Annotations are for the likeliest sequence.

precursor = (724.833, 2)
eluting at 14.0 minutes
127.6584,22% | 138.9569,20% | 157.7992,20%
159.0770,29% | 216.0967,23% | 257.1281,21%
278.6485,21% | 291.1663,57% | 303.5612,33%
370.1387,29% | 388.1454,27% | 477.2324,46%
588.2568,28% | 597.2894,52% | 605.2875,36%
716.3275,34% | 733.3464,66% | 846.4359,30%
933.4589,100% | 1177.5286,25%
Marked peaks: y9 = 933.4589; y7 = 733.3464; y3 = 291.1663; y5 = 477.2324; y6 = 605.2875; b8 = 716.3275; y8 = 846.4359; b2 = 159.0770; b5-H2O = 370.1387; y6-NH3 = 588.2568; b5 = 388.1454; b3 = 216.0967
Candidates:
#1 TGGGDQSLQQGEGSK (secure, 99%)
Modifications: none
Formula: C56H93N19O26
Intensity explained: 70%
Taxon: Bos taurus
Measured neutral mass: 1447.651 Da
Order taken from the database: T1-G2, G4-D5, G11-E12, G13-K15

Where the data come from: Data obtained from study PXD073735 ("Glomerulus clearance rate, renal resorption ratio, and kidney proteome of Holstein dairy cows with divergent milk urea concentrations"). Organism(s): Bos taurus. Conditions of this sample: strain: German Holstein; material: kidney cortex and medulla; medium: total mixed ration, 15% crude protein. Cleaved with trypsin. Instrument = Q Exactive HF.